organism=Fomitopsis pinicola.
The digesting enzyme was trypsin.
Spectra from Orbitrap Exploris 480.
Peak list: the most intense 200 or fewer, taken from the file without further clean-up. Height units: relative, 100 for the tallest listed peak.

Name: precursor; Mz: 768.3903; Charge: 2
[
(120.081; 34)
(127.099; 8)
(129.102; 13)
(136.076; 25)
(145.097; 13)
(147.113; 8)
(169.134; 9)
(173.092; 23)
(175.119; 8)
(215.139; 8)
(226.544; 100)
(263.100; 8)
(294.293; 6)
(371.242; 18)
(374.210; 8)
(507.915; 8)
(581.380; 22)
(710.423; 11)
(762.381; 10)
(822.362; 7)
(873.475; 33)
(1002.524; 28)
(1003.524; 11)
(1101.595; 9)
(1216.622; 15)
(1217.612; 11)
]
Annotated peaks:
175.12  y1
371.24  y3
581.38  y5
710.42  y6
873.48  y7
1002.52  y8
1101.60  y9
1216.62  y10
173.09  b2
145.10  a2
120.08  imm. F
136.08  imm. Y
1003.52  y8+i
Peptide: TAFDVEYEPIPVR
Estimated confidence: 0.99
Mods: none; Elemental formula: C71H106N16O22; Calculated mass: 1534.7668 Da; Intensity explained: 55%; Bond coverage: 9 of 12; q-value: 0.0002; Source protein: PHD-type domain-containing protein (FOMPIDRAFT_1121068, S8FIB8); Stretches of unproven order: T1-A2, P9-I10, P11-V12